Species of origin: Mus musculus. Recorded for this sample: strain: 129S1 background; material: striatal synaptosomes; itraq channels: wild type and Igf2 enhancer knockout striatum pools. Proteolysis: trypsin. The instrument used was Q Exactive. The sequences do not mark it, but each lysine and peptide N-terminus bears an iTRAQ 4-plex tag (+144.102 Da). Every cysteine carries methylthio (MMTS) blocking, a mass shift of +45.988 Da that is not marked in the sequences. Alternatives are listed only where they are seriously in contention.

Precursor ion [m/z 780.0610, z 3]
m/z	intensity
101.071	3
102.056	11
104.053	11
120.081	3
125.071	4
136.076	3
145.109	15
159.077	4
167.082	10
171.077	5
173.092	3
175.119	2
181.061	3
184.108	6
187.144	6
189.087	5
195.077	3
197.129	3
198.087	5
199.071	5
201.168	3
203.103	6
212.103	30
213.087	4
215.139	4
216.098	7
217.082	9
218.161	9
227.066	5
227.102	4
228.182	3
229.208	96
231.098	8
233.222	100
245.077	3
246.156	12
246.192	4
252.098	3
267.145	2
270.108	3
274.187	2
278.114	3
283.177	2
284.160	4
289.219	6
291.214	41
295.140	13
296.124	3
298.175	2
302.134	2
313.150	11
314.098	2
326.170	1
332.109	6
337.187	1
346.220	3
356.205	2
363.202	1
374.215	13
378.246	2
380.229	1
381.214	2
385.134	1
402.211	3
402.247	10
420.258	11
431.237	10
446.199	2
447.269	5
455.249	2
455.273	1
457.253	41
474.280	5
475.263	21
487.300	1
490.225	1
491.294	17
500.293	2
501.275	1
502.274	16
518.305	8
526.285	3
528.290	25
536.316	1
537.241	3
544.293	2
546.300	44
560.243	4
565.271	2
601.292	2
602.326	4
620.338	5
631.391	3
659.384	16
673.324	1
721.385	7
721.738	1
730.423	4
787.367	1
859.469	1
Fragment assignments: y1 = 291.214, y2 = 420.258, y3 = 491.294, y4 = 620.338, y5 = 721.385, b1 = 246.156, b2 = 374.215, b3 = 475.263, b4 = 546.300, b5 = 659.384, b6 = 730.423, y1-NH3 = 274.187, y2-H2O = 402.247, y4-H2O = 602.326, b2-H2O = 356.205, b3-H2O = 457.253, b4-H2O = 528.290, a1 = 218.161, a2 = 346.220, a3 = 447.269, a4 = 518.305, a5 = 631.391, internal PNT-H2O = 295.140, internal TEA = 302.134, internal PNT = 313.150, internal SED-H2O = 314.098, internal SED = 332.109, Q immonium = 101.071, E immonium = 102.056, M immonium = 104.053, whole tag = 145.109
Potential peptides:
1. TQTAIASEDMPNTLTEAEK, 99%
Modified residues: only the fixed ones; Elemental formula: C92[13C]6H164N24[15N]2O37S; Monoisotopic mass: 2337.1613 Da; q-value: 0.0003; Protein match: Spectrin beta chain, non-erythrocytic 1 (Sptbn1, Q62261); Species: Mus musculus; Measured neutral mass: 2337.161 Da; Residues whose order the peaks leave open: S7-L14